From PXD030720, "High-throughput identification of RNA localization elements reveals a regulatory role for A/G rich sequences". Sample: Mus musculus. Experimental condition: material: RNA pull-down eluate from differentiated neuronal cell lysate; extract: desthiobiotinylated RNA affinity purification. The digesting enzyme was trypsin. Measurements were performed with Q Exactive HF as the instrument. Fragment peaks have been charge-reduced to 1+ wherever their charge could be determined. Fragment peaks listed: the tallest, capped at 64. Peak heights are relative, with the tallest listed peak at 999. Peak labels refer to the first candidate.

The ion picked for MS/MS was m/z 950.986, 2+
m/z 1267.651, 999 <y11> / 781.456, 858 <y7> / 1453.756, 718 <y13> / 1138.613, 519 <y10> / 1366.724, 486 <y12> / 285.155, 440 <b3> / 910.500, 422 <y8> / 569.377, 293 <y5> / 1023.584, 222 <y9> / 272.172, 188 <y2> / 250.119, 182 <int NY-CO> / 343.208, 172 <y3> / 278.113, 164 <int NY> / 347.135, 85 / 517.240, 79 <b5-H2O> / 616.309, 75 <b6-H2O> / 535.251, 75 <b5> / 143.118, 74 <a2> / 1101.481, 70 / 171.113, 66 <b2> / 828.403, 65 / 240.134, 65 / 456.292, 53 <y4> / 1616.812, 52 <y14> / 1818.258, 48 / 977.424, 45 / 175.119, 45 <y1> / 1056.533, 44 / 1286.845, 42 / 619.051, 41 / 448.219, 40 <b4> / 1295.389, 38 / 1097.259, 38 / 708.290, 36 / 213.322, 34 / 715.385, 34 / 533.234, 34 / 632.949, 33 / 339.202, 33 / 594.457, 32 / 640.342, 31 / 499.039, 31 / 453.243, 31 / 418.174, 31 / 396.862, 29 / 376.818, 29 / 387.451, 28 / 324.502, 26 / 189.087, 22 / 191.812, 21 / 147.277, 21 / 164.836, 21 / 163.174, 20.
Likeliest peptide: AVNYSVEDIEPDLLAPR
Confidence: 99%
Mods: none
Formula: C84H133N21O29
Bonds covered: 14 of 16
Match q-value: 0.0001
Protein: C3H1-type domain-containing protein (Zc3h7a, Q3UBH9)
Organism: Mus musculus
Neutral mass: 1899.957 Da
Residues the ladder does not order: A1-V2, P11-D12